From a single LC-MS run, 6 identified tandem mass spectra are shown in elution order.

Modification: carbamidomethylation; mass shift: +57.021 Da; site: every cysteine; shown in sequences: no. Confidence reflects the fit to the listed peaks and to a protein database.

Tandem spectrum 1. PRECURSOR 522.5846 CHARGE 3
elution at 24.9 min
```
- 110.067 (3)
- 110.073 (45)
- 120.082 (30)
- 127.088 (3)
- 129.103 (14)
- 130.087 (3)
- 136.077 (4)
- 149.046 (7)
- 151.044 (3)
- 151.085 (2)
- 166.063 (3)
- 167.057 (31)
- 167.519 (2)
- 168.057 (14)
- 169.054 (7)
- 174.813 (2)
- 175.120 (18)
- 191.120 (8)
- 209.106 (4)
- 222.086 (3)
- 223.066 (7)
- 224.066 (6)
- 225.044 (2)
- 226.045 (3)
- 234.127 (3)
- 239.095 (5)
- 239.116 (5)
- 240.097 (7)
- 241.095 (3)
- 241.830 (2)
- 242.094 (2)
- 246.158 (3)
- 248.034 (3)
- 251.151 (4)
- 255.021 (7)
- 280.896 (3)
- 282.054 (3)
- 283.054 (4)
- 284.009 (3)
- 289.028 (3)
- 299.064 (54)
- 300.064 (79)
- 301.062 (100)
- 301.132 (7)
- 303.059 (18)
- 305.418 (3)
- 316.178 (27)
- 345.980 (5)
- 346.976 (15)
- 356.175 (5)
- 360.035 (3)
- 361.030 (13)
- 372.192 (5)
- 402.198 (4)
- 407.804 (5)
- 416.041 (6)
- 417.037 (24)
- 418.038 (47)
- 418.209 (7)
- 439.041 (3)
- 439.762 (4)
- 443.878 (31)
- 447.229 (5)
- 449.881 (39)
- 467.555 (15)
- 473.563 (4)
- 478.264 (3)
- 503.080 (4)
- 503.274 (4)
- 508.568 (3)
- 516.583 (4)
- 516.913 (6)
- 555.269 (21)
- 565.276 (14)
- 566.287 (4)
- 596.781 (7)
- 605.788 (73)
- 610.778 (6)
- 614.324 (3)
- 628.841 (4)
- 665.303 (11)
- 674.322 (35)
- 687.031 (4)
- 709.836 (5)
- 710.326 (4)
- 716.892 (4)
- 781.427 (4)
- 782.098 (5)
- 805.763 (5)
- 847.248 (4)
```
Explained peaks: 175.120 y(1) +R | 316.178 y(4)²⁺ +YHR | 447.229 y(6)²⁺ +FN(+0.98) | 555.269 y(8)²⁺ +SE | 605.788 y(9)²⁺ +T | 674.322 y(10)²⁺ +H | 449.881 y(10)³⁺ | 709.836 y(11)²⁺ +A | 473.563 y(11)³⁺ | 356.175 b(3) +FAH | 614.324 y(4)-NH3 | 596.781 y(9)-H2O²⁺ | 665.303 y(10)-H2O²⁺ | 191.120 a(2) | 516.583 p-H2O³⁺ | 516.913 p-NH3³⁺ | 110.073 Imm-H | 120.082 Imm-F | 136.077 Imm-Y
Ranked matches: {"FAHTSEFN(+0.98)YHRR": "almost certain"}
Modifications: deamidation on N8 | Observed mass: 1564.732 Da | Order not shown by the fragments: S5-E6, F7-N8, Y9-R11

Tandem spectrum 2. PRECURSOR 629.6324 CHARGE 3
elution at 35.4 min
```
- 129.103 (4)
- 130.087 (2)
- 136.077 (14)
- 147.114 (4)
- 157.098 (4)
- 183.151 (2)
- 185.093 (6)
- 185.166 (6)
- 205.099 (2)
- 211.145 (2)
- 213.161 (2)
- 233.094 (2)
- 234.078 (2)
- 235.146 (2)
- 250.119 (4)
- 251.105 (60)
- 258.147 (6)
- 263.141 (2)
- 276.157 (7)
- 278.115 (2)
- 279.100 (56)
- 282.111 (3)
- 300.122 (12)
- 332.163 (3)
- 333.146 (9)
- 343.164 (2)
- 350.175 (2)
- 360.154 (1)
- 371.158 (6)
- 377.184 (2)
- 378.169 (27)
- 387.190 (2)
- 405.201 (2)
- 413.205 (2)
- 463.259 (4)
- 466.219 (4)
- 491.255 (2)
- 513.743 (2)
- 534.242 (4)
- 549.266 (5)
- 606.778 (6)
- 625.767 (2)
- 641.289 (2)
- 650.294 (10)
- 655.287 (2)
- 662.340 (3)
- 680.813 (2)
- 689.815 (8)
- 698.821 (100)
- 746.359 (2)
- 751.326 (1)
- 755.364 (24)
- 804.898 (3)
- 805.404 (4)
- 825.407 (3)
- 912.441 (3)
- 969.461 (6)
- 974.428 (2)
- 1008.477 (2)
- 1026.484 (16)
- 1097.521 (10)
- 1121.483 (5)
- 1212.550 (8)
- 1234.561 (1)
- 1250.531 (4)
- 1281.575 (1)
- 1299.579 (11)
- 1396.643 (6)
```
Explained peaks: 147.114 y(1) +K | 276.157 y(2) +E | 405.201 y(3) +E | 534.242 y(4) +E | 662.340 y(5) +K | 825.407 y(6) +Y | 413.205 y(6)²⁺ | 912.441 y(7) +S | 969.461 y(8) +G | 1026.484 y(9) +G | 513.743 y(9)²⁺ | 1097.521 y(10) +A | 549.266 y(10)²⁺ | 1212.550 y(11) +D | 606.778 y(11)²⁺ | 1299.579 y(12) +S | 650.294 y(12)²⁺ | 1396.643 y(13) +P | 698.821 y(13)²⁺ | 755.364 y(14)²⁺ +L | 804.898 y(15)²⁺ +V | 279.100 b(2) +N(+0.98)Y | 378.169 b(3) +V | 491.255 b(4) +L | 129.103 y(1)-H2O | 130.087 y(1)-NH3 | 258.147 y(2)-H2O | 387.190 y(3)-H2O | 1008.477 y(9)-H2O | 1281.575 y(12)-H2O | 641.289 y(12)-H2O²⁺ | 689.815 y(13)-H2O²⁺ | 746.359 y(14)-H2O²⁺ | 360.154 b(3)-H2O | 251.105 a(2) | 350.175 a(3) | 463.259 a(4) | 157.098 internal-PS-CO | 183.151 internal-LP-CO | 185.093 internal-PS | 185.166 internal-VL-CO | 211.145 internal-LP | 213.161 internal-VL | 235.146 internal-YV-CO | 263.141 internal-YV | 282.111 internal-PSD-H2O | 300.122 internal-PSD | 371.158 internal-PSDA | 136.077 Imm-Y | 805.404 y(15)²⁺ iso1
Ranked matches: {"N(+0.98)YVLPSDAGGSYKEEEK": "almost certain"}
Modifications: deamidation on N1 | Observed mass: 1885.875 Da | Order not shown by the fragments: N1-Y2

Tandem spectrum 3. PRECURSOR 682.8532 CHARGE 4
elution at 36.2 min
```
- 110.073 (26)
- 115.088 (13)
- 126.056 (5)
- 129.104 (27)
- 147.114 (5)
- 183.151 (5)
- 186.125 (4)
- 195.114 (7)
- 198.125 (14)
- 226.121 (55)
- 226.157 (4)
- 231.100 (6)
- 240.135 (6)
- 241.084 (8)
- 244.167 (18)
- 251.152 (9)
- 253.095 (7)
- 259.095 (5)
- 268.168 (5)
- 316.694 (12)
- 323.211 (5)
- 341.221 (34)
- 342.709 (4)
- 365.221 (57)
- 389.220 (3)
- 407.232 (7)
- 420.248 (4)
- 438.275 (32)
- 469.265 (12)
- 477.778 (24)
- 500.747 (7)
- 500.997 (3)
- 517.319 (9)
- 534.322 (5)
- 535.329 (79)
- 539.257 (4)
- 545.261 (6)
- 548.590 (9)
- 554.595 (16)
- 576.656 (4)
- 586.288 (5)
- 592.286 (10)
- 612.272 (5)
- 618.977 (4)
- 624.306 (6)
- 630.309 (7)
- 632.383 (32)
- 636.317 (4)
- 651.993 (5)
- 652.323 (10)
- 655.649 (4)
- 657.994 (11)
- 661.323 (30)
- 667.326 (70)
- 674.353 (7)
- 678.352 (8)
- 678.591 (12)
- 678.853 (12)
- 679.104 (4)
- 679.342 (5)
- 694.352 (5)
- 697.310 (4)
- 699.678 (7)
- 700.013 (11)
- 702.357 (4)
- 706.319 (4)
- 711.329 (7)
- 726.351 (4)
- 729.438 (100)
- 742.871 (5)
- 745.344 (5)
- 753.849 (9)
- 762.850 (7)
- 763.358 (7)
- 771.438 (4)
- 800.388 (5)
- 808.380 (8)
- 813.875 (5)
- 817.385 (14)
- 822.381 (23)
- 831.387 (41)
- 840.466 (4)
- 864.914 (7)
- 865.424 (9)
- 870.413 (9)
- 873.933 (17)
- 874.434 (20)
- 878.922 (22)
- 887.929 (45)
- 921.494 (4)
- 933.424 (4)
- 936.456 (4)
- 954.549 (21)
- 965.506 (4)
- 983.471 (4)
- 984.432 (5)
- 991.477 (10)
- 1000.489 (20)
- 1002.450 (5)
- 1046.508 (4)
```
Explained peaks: 147.114 y(1) +K | 244.167 y(2) +P | 341.221 y(3) +P | 438.275 y(4) +P | 535.329 y(5) +P | 268.168 y(5)²⁺ | 632.383 y(6) +P | 316.694 y(6)²⁺ | 729.438 y(7) +P | 365.221 y(7)²⁺ | 954.549 y(9) +PQ | 477.778 y(9)²⁺ | 534.322 y(10)²⁺ +L | 771.438 y(14)²⁺ | 921.494 y(17)²⁺ +DAN | 259.095 b(2) +EE | 800.388 b(7) | 1002.450 b(9) +SD | 706.319 b(13)²⁺ | 762.850 b(14)²⁺ +L | 831.387 b(15)²⁺ +H | 554.595 b(15)³⁺ | 887.929 b(16)²⁺ +L | 592.286 b(16)³⁺ | 936.456 b(17)²⁺ +P | 1000.489 b(18)²⁺ +Q | 667.326 b(18)³⁺ | 699.678 b(19)³⁺ +P | 129.104 y(1)-H2O | 226.157 y(2)-H2O | 323.211 y(3)-H2O | 840.466 y(8)-NH3 | 469.265 y(9)-NH3²⁺ | 241.084 b(2)-H2O | 612.272 b(5)-H2O | 984.432 b(9)-H2O | 697.310 b(13)-H2O²⁺ | 753.849 b(14)-H2O²⁺ | 822.381 b(15)-H2O²⁺ | 878.922 b(16)-H2O²⁺ | 991.477 b(18)-H2O²⁺ | 231.100 a(2) | 678.352 p-H2O⁴⁺ | 678.591 p-NH3⁴⁺ | 195.114 internal-PP | 198.125 internal-PQ-CO | 226.121 internal-PQ | 251.152 internal-LH | 389.220 internal-PPPP | 110.073 Imm-H | 700.013 b(19)³⁺ iso1 | 763.358 b(14)²⁺ iso1
Ranked matches: {"EEEKNVASDANHSLHLPQPPPPPPK": "almost certain"}
Modifications: none | Observed mass: 2727.384 Da | Order not shown by the fragments: E3-A7, A10-N11, H12-S13

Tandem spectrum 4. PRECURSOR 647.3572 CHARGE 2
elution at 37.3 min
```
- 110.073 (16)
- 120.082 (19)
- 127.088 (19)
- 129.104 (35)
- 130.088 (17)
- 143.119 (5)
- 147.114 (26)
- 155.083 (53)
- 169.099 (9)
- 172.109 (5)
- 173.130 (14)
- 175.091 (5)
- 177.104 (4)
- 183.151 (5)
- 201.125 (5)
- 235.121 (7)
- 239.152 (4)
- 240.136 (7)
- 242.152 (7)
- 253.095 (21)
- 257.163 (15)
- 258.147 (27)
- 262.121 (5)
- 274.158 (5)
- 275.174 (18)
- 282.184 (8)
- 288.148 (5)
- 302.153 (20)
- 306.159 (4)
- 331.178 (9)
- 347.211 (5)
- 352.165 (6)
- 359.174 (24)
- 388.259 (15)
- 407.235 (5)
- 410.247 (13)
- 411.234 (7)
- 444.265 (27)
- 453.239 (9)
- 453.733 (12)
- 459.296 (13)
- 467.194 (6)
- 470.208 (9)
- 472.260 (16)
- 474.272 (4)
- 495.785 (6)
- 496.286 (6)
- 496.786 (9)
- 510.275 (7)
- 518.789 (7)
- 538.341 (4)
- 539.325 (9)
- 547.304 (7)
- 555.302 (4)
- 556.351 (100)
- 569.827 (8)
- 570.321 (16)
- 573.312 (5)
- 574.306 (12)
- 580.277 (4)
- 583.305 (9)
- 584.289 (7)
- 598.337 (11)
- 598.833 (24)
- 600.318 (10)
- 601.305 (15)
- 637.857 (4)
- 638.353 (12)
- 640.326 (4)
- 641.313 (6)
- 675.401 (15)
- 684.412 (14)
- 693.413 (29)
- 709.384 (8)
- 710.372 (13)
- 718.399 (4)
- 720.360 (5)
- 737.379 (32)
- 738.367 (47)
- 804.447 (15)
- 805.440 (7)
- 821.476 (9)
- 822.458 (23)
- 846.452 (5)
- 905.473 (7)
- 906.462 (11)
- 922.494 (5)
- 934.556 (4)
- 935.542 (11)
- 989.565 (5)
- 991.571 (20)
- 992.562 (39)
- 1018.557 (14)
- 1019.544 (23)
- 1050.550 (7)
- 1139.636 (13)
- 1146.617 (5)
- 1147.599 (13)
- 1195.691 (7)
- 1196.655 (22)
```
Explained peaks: 147.114 y(1) +K | 275.174 y(2) +Q | 388.259 y(3) +L | 459.296 y(4) +A | 556.351 y(5) +P | 693.413 y(6) +H | 347.211 y(6)²⁺ | 822.458 y(7) +Q(+0.98) | 935.542 y(8) +L | 992.562 y(9) +G | 496.786 y(9)²⁺ | 1139.636 y(10) +F | 570.321 y(10)²⁺ | 1196.655 y(11) +G | 598.833 y(11)²⁺ | 155.083 b(2) +PG | 302.153 b(3) +F | 359.174 b(4) +G | 472.260 b(5) +L | 601.305 b(6) +Q(+0.98) | 738.367 b(7) +H | 906.462 b(9) +PA | 453.733 b(9)²⁺ | 1019.544 b(10) +L | 510.275 b(10)²⁺ | 1147.599 b(11) +Q | 574.306 b(11)²⁺ | 129.104 y(1)-H2O | 130.088 y(1)-NH3 | 257.163 y(2)-H2O | 258.147 y(2)-NH3 | 539.325 y(5)-NH3 | 720.360 b(7)-H2O | 127.088 a(2) | 274.158 a(3) | 331.178 a(4) | 444.265 a(5) | 573.312 a(6) | 710.372 a(7) | 638.353 p-H2O²⁺ | 169.099 internal-PA | 235.121 internal-HP | 242.152 internal-LQ | 262.121 internal-GFG | 282.184 internal-PAL | 306.159 internal-HPA | 410.247 internal-PALQ | 110.073 Imm-H | 120.082 Imm-F
Ranked matches: {"PGFGLQ(+0.98)HPALQK": "almost certain"}
Modifications: deamidation on Q6 | Observed mass: 1292.700 Da | Order not shown by the fragments: none

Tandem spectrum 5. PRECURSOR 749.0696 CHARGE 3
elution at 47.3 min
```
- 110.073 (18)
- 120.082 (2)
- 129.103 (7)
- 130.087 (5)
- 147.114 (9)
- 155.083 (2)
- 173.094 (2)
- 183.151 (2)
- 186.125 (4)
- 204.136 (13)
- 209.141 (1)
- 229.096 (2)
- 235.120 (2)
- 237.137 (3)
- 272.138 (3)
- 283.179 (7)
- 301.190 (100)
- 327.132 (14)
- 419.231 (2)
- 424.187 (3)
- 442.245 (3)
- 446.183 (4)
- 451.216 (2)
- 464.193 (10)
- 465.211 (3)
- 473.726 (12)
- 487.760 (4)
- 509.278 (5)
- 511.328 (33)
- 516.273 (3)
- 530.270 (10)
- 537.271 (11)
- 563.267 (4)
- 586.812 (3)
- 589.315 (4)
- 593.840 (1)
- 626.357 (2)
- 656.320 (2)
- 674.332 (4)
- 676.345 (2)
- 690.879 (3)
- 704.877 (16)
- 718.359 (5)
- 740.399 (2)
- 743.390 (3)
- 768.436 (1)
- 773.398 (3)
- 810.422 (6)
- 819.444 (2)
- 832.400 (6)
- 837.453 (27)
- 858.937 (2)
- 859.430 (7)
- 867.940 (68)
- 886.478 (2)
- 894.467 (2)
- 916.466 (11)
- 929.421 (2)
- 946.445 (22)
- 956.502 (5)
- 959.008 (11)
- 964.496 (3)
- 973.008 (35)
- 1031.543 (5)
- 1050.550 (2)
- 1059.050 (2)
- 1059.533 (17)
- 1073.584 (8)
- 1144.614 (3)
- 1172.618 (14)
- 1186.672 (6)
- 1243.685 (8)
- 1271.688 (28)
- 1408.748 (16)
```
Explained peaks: 147.114 y(1) +K | 204.136 y(2) +G | 301.190 y(3) +P | 511.328 y(5) +PL | 626.357 y(6) +D | 740.399 y(7) +N | 837.453 y(8) +P | 419.231 y(8)²⁺ | 487.760 y(9)²⁺ +H | 1073.584 y(10) +V | 1186.672 y(11) +I | 593.840 y(11)²⁺ | 272.138 b(2) +RD | 442.245 b(4) +GI | 589.315 b(5) +F | 718.359 b(6) +E | 832.400 b(7) +N | 946.445 b(8) +N | 473.726 b(8)²⁺ | 1059.533 b(9) +I | 530.270 b(9)²⁺ | 1172.618 b(10) +I | 586.812 b(10)²⁺ | 1271.688 b(11) +V | 1408.748 b(12) +H | 704.877 b(12)²⁺ | 810.422 b(14)²⁺ +PN | 867.940 b(15)²⁺ +D | 916.466 b(16)²⁺ +P | 973.008 b(17)²⁺ +L | 129.103 y(1)-H2O | 130.087 y(1)-NH3 | 186.125 y(2)-H2O | 283.179 y(3)-H2O | 819.444 y(8)-H2O | 956.502 y(9)-H2O | 929.421 b(8)-NH3 | 465.211 b(8)-NH3²⁺ | 858.937 b(15)-H2O²⁺ | 859.430 b(15)-NH3²⁺ | 964.496 b(17)-NH3²⁺ | 1031.543 a(9) | 1243.685 a(11) | 743.390 p-NH3³⁺ | 155.083 internal-PG | 209.141 internal-VH-CO | 229.096 internal-NN | 235.120 internal-HP | 237.137 internal-VH | 327.132 internal-PND | 424.187 internal-PNDP | 464.193 internal-HPND | 537.271 internal-PNDPL | 110.073 Imm-H | 120.082 Imm-F
Ranked matches: {"RDGIFENNIIVHPNDPLPGK": "almost certain"}
Modifications: none | Observed mass: 2244.187 Da | Order not shown by the fragments: R1-D2, G3-I4

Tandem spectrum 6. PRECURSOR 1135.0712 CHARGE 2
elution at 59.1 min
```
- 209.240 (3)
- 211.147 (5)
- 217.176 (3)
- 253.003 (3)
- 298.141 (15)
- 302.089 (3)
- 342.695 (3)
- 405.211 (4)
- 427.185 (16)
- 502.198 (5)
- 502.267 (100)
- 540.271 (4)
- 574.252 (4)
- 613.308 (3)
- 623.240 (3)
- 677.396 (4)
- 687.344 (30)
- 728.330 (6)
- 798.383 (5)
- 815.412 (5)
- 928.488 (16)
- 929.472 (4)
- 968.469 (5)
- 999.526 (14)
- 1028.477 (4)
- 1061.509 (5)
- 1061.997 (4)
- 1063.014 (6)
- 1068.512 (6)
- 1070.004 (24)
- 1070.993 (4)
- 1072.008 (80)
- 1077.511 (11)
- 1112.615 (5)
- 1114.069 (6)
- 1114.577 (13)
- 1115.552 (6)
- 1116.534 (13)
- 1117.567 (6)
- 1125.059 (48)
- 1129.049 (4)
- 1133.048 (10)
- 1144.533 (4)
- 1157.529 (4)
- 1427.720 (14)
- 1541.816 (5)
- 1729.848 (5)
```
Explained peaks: 405.211 y(4) | 502.267 y(5) +P | 687.344 y(7) +GQ | 815.412 y(8) +Q | 928.488 y(9) +L | 999.526 y(10) +A | 1112.615 y(11) +L | 1427.720 y(14) +GEE | 1157.529 b(10) | 798.383 y(8)-NH3 | 298.141 internal-PAE | 427.185 internal-PAEE | 574.252 internal-PAEEF
Ranked matches: {"(+42.01)-LPAEEFLGEELALQGQPGNSK": "highly likely"}
Modifications: acetylation on the N-terminus | Observed mass: 2268.128 Da | Order not shown by the fragments: L1-L7, G8-E10, G15-Q16, G18-K21

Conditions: The biological material was derived from Homo sapiens. The protease used was trypsin. Fragmentation technique: HCD.